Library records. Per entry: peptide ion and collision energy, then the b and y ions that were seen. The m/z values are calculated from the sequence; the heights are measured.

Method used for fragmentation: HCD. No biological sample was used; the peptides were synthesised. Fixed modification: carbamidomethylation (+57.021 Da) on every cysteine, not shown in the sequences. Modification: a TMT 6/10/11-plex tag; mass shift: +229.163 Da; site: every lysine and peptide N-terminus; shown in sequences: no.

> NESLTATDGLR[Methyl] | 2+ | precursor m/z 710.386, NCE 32
<pre>
    189.135[46] "y1"
    302.219[14] "y2"
    344.213[8] "b1"
    359.240[100] "y3"
    473.256[15] "b2"
    560.288[10] "b3"
    646.352[20] "y6"
    673.372[14] "b4"
    747.400[7] "y7"
    774.419[9] "b5"
    845.457[10] "b6"
    946.504[5] "b7"
    947.516[16] "y9"
    1061.531[59] "b8"
    1076.558[9] "y10"
    1118.553[21] "b9"
    1231.637[8] "b10"
</pre>

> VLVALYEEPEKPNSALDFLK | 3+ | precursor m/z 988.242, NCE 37
<pre>
    329.239[93] "b1"
    376.276[58] "y1"
    442.323[100] "b2"
    489.360[20] "y2"
    541.391[92] "b3"
    612.428[95] "b4"
    617.356[2] "y9++"
    636.428[78] "y3"
    725.512[67] "b5"
    751.455[23] "y4"
    795.985[41] "y10++"
    864.539[16] "y5"
    865.511[48] "b11++"
    888.576[27] "b6"
    909.032[91] "y12++"
    914.037[5] "b12++"
    935.576[13] "y6"
    971.059[6] "b13++"
    973.554[19] "y13++"
    1014.575[5] "b14++"
    1017.618[31] "b7"
    1022.608[14] "y7"
    1038.075[14] "y14++"
    1050.093[5] "b15++"
    1106.635[4] "b16++"
    1119.607[24] "y15++"
    1136.651[6] "y8"
    1146.661[40] "b8"
    1164.149[22] "b17++"
    1176.149[15] "y16++"
    1211.667[22] "y17++"
    1233.704[72] "y9"
    1237.683[4] "b18++"
    1243.714[1] "b9"
    1261.201[13] "y18++"
    1294.225[4] "b19++"
    1317.743[13] "y19++"
    1372.756[6] "b10"
    1590.962[2] "y10"
    1730.014[2] "b11"
    1817.057[7] "y12"
</pre>

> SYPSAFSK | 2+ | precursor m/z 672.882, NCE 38
<pre>
    317.202[82] "b1"
    376.276[27] "y1"
    433.253[4] "y6++"
    463.308[37] "y2"
    480.266[81] "b2"
    514.784[3] "y7++"
    577.318[3] "b3"
    610.376[29] "y3"
    664.350[18] "b4"
    681.413[20] "y4"
    735.387[17] "b5"
    768.445[18] "y5"
    865.498[100] "y6"
    882.456[12] "b6"
    969.488[5] "b7"
    1028.561[16] "y7"
</pre>

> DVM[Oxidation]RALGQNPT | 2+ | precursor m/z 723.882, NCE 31
<pre>
    217.118[100] "y2"
    331.161[17] "y3"
    345.197[41] "b1"
    444.266[10] "b2"
    466.265[7] "b6++"
    494.776[3] "b7++"
    516.241[3] "y5"
    558.805[15] "b8++"
    615.827[78] "b9++"
    629.325[4] "y6"
    664.353[24] "b10++"
    856.464[6] "y8"
    931.523[4] "b6"
    988.545[4] "b7"
    1003.499[3] "y9"
    1102.567[12] "y10"
    1116.603[8] "b8"
    1230.646[13] "b9"
</pre>

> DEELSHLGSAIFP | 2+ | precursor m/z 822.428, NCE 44
<pre>
    116.071[13] "y1"
    263.139[4] "y2"
    345.197[18] "b1"
    470.732[60] "b6++"
    474.240[11] "b2"
    527.274[16] "b7++"
    555.785[25] "b8++"
    599.301[6] "b9++"
    603.282[45] "b3"
    716.366[41] "b4"
    803.398[100] "b5"
    940.457[8] "b6"
</pre>

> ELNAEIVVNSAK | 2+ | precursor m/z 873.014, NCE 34
<pre>
    359.213[100] "b1"
    376.276[78] "y1"
    447.313[24] "y2"
    472.297[86] "b2"
    534.345[30] "y3"
    586.340[33] "b3"
    648.388[43] "y4"
    657.377[20] "b4"
    747.456[37] "y5"
    786.419[67] "b5"
    846.525[47] "y6"
    899.504[50] "b6"
    959.609[26] "y7"
    998.572[45] "b7"
    1088.651[23] "y8"
    1097.640[19] "b8"
    1159.688[15] "y9"
    1211.683[8] "b9"
    1273.731[18] "y10"
    1386.815[12] "y11"
</pre>

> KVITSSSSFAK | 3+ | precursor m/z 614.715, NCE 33
<pre>
    294.218[19] "b1++"
    343.752[53] "b2++"
    376.276[100] "y1"
    400.294[86] "b3++"
    447.313[82] "y2"
    450.818[69] "b4++"
    494.334[71] "b5++"
    537.850[63] "b6++"
    581.366[83] "b7++"
    594.381[66] "y3"
    624.882[53] "b8++"
    681.413[46] "y4"
    698.416[39] "b9++"
    768.445[44] "y5"
    942.509[30] "y7"
    1043.557[37] "y8"
    1156.641[21] "y9"
</pre>

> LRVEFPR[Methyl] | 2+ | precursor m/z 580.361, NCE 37
<pre>
    189.135[100] "y1"
    286.187[27] "y2"
    343.254[21] "b1"
    364.237[36] "b4++"
    409.238[14] "y6++"
    433.256[89] "y3"
    437.771[24] "b5++"
    486.297[31] "b6++"
    499.355[25] "b2"
    562.298[11] "y4"
    598.424[7] "b3"
    661.367[34] "y5"
    727.466[73] "b4"
    817.468[5] "y6"
    874.535[23] "b5"
    971.588[26] "b6"
</pre>

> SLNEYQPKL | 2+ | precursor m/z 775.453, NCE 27
<pre>
    317.202[18] "b1"
    430.286[21] "b2"
    489.360[3] "y2"
    544.329[13] "b3"
    586.413[100] "y3"
    673.372[33] "b4"
    709.906[74] "b8++"
    714.471[17] "y4"
    836.435[21] "b5"
    877.534[24] "y5"
    964.494[63] "b6"
    1006.577[6] "y6"
    1120.620[13] "y7"
    1233.704[7] "y8"
</pre>

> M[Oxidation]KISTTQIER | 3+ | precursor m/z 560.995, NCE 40
<pre>
    175.119[100] "y1"
    304.162[5] "y2"
    367.735[3] "b2++"
    377.206[2] "b1"
    417.246[5] "y3"
    424.277[2] "b3++"
    467.793[2] "b4++"
    474.261[1] "y8++"
    518.317[3] "b5++"
    568.841[7] "b6++"
    632.870[9] "b7++"
    646.352[12] "y5"
    652.890[30] "y9++"
    689.412[1] "b8++"
    747.400[13] "y6"
    753.934[2] "b9++"
    834.432[24] "y7"
    947.516[15] "y8"
</pre>

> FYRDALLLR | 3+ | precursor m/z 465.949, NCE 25
<pre>
    175.119[78] "y1"
    288.203[7] "y2"
    348.705[31] "b3++"
    377.239[6] "b1"
    401.287[39] "y3"
    406.219[70] "b4++"
    428.772[6] "y7++"
    441.737[9] "b5++"
    498.279[19] "b6++"
    514.371[25] "y4"
    540.302[16] "b2"
    554.821[74] "b7++"
    585.408[38] "y5"
    611.363[100] "b8++"
    700.435[23] "y6"
</pre>

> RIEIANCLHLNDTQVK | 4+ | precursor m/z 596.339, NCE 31
<pre>
    376.276[50] "y1"
    446.250[39] "b9+++"
    475.344[50] "y2"
    483.945[11] "b10+++"
    521.959[17] "b11+++"
    543.800[22] "b7++"
    560.301[44] "b12+++"
    592.335[100] "y8++"
    593.984[17] "b13+++"
    600.342[44] "b8++"
    603.403[28] "y3"
    636.670[17] "b14+++"
    668.872[28] "b9++"
    704.450[22] "y4"
    819.477[17] "y5"
    839.948[6] "b12++"
    933.520[28] "y6"
    1046.604[11] "y7"
</pre>

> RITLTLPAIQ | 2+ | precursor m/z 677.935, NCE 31
<pre>
    147.076[31] "y1"
    260.160[24] "y2"
    331.198[1] "y3"
    386.271[2] "b1"
    407.771[3] "b5++"
    428.250[32] "y4"
    464.313[18] "b6++"
    499.355[1] "b2"
    512.839[21] "b7++"
    541.334[3] "y5"
    548.358[100] "b8++"
    604.900[58] "b9++"
    713.487[2] "b4"
    814.535[5] "b5"
    927.619[27] "b6"
    1095.709[21] "b8"
    1208.793[11] "b9"
</pre>